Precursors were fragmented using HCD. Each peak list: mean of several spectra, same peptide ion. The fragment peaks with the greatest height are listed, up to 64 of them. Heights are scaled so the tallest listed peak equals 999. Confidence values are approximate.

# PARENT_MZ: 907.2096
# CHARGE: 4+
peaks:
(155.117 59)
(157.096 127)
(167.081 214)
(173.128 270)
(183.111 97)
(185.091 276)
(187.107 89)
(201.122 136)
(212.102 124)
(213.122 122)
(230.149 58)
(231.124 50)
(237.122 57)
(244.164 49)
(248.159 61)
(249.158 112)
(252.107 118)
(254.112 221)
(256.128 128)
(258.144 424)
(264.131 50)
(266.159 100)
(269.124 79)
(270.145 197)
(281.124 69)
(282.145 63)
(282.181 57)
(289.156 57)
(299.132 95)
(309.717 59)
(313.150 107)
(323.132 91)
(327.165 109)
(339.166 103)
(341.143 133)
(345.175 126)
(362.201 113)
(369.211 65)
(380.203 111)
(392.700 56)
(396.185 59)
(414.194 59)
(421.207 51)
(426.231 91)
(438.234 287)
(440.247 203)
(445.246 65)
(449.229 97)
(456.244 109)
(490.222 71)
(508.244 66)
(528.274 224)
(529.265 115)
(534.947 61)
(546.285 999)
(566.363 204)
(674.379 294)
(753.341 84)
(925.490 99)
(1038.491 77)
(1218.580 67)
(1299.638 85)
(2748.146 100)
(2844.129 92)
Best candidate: SGLYSLSSVVTVPSSSLGTQTYIC(+57.02)NVNHKPSNTK
Confidence in the match: 90%
Other candidates: -
Elemental formula: C156H253N43O54S | Calculated monoisotopic mass: 3624.8094 Da | Bonds covered: 10 of 33 | Residues the ladder does not order: S1-L3, L6-C24, N25-V26, N27-H28, T33-K34
Annotated peaks: 230.15 a3, 248.16 y2, 258.14 b3, 281.12 internal PSN-H2O, 299.13 internal PSN, 345.18 y3-NH3, 362.20 y3, 380.20 y10+++, 421.21 b4, 449.23 y4, 490.22 b5-H2O, 508.24 b5, 528.27 y5-H2O, 529.27 y5-NH3, 546.29 y5, 674.38 y6, 925.49 y8